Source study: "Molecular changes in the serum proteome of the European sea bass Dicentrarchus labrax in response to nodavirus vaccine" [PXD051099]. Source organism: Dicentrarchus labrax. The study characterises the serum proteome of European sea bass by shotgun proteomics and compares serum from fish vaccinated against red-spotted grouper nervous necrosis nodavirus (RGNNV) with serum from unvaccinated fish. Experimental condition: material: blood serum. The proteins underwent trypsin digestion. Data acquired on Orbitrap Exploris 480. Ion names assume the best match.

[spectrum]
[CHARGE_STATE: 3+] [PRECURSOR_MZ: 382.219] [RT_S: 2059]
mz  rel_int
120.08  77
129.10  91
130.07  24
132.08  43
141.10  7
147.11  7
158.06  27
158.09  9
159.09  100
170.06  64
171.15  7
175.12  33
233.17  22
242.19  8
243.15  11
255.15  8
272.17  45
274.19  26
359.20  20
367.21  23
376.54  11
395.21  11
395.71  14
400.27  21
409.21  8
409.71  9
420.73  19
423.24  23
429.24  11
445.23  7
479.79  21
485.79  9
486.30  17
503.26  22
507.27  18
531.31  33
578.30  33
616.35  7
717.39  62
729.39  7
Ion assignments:
y1+	175.12
y2+	272.17
y3+	400.27
y4+	531.31
y5+	717.39
y5++	359.20
y6++	423.24
y7++	479.79
y1-NH3+	158.09
p-NH3+++	376.54
immonium W	159.09
Match: WLKWMKPR (confidence 0.99)
Molecular formula: C56H85N15O9S; Explained intensity: 37%; Bond coverage: 7 of 7; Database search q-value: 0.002; Protein's organism: Dicentrarchus labrax